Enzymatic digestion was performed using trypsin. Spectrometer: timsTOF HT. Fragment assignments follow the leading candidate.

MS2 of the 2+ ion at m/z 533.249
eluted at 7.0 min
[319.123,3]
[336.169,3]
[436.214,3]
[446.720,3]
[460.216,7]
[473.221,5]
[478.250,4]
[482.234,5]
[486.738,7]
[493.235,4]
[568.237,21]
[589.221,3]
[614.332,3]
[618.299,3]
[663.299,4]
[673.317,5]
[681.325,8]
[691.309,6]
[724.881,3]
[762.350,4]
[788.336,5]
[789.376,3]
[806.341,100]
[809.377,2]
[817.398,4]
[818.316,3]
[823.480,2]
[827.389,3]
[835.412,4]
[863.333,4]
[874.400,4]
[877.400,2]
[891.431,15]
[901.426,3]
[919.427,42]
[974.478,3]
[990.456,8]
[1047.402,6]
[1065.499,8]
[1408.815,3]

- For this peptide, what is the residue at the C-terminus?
  Residue: glycine (G).

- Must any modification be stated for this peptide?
  No, none to report.

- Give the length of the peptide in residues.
  12 amino acid residues.

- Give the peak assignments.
  y8 = 673.317; y10 = 827.389; b3 = 336.169; b8 = 691.309; b9 = 806.341; b10 = 919.427; b10^2 = 460.216; b11 = 990.456; y10-18 = 809.377; b9-18 = 788.336; b10-18 = 901.426; b11-18^2 = 486.738; a10 = 891.431; p = 1065.499

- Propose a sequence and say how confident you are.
  THPGGPGSDLAG - confident, 99%